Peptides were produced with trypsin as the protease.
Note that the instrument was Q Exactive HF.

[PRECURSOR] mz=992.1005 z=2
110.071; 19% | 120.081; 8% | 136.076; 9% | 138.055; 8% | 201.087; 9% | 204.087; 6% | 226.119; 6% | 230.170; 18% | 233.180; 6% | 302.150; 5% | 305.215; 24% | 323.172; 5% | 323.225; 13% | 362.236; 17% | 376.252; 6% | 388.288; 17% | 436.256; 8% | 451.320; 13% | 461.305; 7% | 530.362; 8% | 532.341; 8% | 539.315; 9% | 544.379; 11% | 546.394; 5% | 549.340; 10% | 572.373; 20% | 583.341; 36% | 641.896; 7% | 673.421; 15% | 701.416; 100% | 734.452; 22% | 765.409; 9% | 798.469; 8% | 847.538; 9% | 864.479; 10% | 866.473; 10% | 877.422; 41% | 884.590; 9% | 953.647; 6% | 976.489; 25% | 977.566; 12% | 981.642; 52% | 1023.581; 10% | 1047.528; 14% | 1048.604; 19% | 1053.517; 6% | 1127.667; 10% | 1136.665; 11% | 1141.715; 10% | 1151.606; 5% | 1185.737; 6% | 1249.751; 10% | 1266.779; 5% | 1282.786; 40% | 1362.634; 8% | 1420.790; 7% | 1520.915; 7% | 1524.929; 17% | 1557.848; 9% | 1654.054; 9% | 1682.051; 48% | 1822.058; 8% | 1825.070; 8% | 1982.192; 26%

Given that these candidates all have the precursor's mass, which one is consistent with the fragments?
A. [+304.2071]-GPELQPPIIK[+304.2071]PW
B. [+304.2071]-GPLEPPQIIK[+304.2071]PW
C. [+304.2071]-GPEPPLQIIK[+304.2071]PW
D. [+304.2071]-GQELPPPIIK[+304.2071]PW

Answer B: [+304.2071]-GPLEPPQIIK[+304.2071]PW. A count of matched b and y ions gives 12 for A, 14 for B, 9 for C and 8 for D.

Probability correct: 0.99
Assigned peaks: [(302.15, "y2"), (734.45, "y3"), (847.54, "y4"), (1185.74, "y7"), (1282.79, "y8"), (641.90, "y8^2"), (362.24, "b1"), (572.37, "b3"), (701.42, "b4"), (798.47, "b5"), (1023.58, "b7"), (1136.67, "b8"), (1249.75, "b9"), (1682.05, "b10"), (544.38, "a3"), (673.42, "a4"), (1654.05, "a10"), (323.17, "internal PPQ"), (436.26, "internal PPQI"), (549.34, "internal PPQII"), (884.59, "internal PQIIK[+304.2071]"), (981.64, "internal PPQIIK[+304.2071]"), (305.22, "cleaved tag")]